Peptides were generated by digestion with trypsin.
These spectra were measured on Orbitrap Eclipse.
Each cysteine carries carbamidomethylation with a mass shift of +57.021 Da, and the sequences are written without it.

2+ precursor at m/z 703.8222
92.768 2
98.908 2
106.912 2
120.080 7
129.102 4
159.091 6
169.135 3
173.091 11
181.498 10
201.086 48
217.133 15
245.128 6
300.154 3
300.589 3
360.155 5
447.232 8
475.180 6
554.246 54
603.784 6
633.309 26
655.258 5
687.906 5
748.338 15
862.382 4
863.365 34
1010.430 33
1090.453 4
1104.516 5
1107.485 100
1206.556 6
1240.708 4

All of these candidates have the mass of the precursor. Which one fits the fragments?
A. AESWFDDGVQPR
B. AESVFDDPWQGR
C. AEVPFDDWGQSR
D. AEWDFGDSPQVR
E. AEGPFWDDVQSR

Answer: C

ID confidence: almost certain
Annotated peaks: 447.232 y4 | 633.309 y5 | 748.338 y6 | 863.365 y7 | 1010.430 y8 | 1107.485 y9 | 554.246 y9^2 | 1206.556 y10 | 603.784 y10^2 | 201.086 b2 | 300.154 b3 | 245.128 y2-NH3 | 1090.453 y9-NH3 | 173.091 a2 | 360.155 int PFD | 475.180 int PFDD | 120.080 Imm-F | 159.091 Imm-W